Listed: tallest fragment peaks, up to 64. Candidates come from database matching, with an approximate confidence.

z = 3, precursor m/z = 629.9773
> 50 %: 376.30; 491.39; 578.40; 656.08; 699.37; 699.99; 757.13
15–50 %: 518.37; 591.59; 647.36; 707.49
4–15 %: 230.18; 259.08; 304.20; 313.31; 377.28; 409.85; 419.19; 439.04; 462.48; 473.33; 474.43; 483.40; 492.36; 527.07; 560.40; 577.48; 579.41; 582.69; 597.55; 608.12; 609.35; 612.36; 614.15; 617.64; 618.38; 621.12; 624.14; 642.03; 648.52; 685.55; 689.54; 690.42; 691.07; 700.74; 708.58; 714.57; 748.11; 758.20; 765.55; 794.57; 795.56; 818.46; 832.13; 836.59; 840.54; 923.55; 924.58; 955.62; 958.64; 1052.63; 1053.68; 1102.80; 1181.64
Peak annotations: 376.30 y1 +K[TMT6plex], 491.39 y2 +D, 578.40 y3 +S, 707.49 y4 +E, 836.59 y5 +E, 483.40 y6^2 +E, 840.54 y12^2, 518.37 b5, 647.36 b6 +E, 794.57 b7 +F, 923.55 b8 +E, 462.48 b8^2, 1052.63 b9 +E, 527.07 b9^2, 1181.64 b10 +E, 591.59 b10^2, 656.08 b11^2 +E, 699.37 b12^2 +S, 757.13 b13^2 +D, 473.33 y2-H2O, 560.40 y3-H2O, 818.46 y5-H2O, 612.36 y8-H2O^2, 748.11 b13-H2O^2, 419.19 b4 or y5^2, 690.42 y4-NH3 or b12-H2O^2, 624.14 prec-H2O^3, 377.28 y1 13C, 492.36 y2 13C, 579.41 y3 13C, 648.52 b6 13C, 708.58 y4 13C, 795.56 b7 13C, 924.58 b8 13C, 1053.68 b9 13C
Best hit: HAPLVEFEEEESDK[TMT6plex] - very strong, 99%
Modifications: a TMT 6/10/11-plex tag on K14; Formula: C80[13C]4H127N18[15N]O30; Calculated mass: 1886.9101 Da; Precursor mass error: -0.0 ppm; Matched intensity: 75%; Protein: Methylcrotonoyl-CoA carboxylase subunit alpha, mitochondrial (Mccc1, Q99MR8); Residues: 704-717; Species: Mus musculus

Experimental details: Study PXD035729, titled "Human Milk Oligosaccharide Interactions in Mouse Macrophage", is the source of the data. Organism: Mus musculus. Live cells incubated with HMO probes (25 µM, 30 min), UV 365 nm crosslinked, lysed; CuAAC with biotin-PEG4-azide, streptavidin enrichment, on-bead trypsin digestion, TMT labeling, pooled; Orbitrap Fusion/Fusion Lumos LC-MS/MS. Conditions of this sample: strain: RAW 264.7; material: macrophage cells; extract: streptavidin enrichment of probe-crosslinked proteins. The digestion used trypsin. For these spectra the fragmentation method was CID. Fragments were measured at unit resolution, so match them within 0.5 m/z.